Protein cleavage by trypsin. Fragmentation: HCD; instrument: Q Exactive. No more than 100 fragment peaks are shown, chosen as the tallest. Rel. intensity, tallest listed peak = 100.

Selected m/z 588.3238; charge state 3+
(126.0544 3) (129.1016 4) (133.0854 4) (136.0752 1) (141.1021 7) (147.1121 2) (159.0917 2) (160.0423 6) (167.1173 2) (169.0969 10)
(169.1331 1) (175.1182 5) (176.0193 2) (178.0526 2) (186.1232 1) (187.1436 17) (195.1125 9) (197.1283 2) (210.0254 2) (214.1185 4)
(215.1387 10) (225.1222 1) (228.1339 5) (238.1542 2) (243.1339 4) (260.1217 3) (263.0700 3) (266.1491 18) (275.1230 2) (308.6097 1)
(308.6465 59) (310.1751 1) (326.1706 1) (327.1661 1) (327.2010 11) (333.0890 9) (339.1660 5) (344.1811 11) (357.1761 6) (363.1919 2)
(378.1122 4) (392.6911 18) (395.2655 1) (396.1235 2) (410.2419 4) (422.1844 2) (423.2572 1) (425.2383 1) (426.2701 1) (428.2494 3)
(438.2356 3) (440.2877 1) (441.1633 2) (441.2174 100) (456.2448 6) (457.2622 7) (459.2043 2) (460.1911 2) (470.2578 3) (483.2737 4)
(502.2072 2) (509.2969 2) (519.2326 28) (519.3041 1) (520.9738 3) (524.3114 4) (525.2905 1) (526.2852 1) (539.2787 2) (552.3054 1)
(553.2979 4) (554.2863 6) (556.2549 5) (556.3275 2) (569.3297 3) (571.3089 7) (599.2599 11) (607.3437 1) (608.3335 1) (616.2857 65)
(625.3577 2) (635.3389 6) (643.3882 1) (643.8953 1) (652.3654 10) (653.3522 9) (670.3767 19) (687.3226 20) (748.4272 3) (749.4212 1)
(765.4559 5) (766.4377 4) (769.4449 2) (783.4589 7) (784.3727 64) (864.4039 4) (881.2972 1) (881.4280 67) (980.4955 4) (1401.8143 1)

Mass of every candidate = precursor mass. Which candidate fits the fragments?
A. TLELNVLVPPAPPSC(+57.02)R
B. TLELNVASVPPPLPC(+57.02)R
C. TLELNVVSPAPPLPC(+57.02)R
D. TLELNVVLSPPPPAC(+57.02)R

Result: A, TLELNVLVPPAPPSC(+57.02)R. Matching the b and y ions to the spectrum gives 18 for A, 6 for B, 7 for C and 9 for D.

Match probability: 99%
Peak identities:
- int. PA-CO, 141.10
- int. PP-CO, 167.12
- int. PA, 169.10
- y1, 175.12
- int. NV-CO, 186.12
- a2, 187.14
- int. PP, 195.11
- b2-H2O, 197.13
- int. NV, 214.12
- b2, 215.14
- int. LE-H2O, 225.12
- int. LN, 228.13
- int. LE, 243.13
- y4²⁺, 260.12
- int. PPA, 266.15
- y5²⁺, 308.65
- b3-H2O, 326.17
- int. LNV, 327.20
- int. ELN-H2O, 339.17
- b3, 344.18
- int. ELN, 357.18
- y7²⁺, 392.69
- y3, 422.18
- int. NVLV, 426.27
- int. LNVL, 440.29
- y8²⁺, 441.22
- int. ELNV, 456.24
- b4, 457.26
- int. LELN, 470.26
- y4-NH3, 502.21
- y4, 519.23
- b5-H2O, 553.30
- b5-NH3, 554.29
- b5, 571.31
- y5-NH3, 599.26
- y5, 616.29
- b6-H2O, 652.37
- b6-NH3, 653.35
- b6, 670.38
- y6, 687.32
- b7-H2O, 765.46
- b7-NH3, 766.44
- b7, 783.46
- y7, 784.37
- y8-NH3, 864.40
- y8, 881.43
- y9, 980.50